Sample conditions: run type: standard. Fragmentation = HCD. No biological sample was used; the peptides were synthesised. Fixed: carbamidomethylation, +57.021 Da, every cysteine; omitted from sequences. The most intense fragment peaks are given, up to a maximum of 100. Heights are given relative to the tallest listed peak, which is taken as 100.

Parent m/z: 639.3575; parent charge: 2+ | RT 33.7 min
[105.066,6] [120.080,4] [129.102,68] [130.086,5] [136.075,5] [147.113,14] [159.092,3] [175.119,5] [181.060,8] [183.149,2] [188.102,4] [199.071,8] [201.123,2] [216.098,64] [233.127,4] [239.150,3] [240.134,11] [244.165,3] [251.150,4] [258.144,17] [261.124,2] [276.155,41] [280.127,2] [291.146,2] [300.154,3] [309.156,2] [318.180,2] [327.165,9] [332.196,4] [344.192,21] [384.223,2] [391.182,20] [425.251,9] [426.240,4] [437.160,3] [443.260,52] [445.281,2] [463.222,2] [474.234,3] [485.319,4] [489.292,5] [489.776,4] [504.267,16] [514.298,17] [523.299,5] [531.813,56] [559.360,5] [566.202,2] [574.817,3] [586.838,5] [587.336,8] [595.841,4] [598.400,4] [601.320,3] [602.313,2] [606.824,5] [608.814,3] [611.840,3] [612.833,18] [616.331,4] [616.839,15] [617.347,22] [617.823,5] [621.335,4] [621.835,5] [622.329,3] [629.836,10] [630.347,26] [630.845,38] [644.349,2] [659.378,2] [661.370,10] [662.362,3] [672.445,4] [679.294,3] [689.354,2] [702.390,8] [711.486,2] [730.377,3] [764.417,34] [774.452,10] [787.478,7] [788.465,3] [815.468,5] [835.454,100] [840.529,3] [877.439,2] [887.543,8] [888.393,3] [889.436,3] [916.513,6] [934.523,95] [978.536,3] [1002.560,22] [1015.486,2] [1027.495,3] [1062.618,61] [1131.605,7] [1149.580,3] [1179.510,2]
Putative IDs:
1) SQKVAFLLDEK, 99%
Modifications: none | Elemental formula: C58H96N14O18 | Calculated mass: 1276.7027 Da | Explained intensity: 76% | Residues whose order the peaks leave open: none
Assignments: y1 147.113, y2 276.155, y3 391.182, y4 504.267, y5 617.347, y6 764.417, y7 835.454, y8 934.523, y9 1062.618, y9++ 531.813, y10++ 595.841, b2 216.098, b3 344.192, b4 443.260, b5 514.298, b6 661.370, b7 774.452, b9 1002.560, b10 1131.605, y1-H2O 129.102, y1-NH3 130.086, y2-H2O 258.144, y8-H2O 916.513, y9-NH3++ 523.299, y10-H2O++ 586.838, b2-NH3 199.071, b3-NH3 327.165, b4-H2O 425.251, a2 188.102, precursor-H2O++ 630.347, precursor-NH3++ 630.845, internal VAF 318.180, internal AFL 332.196, internal AFLL 445.281, immonium F 120.080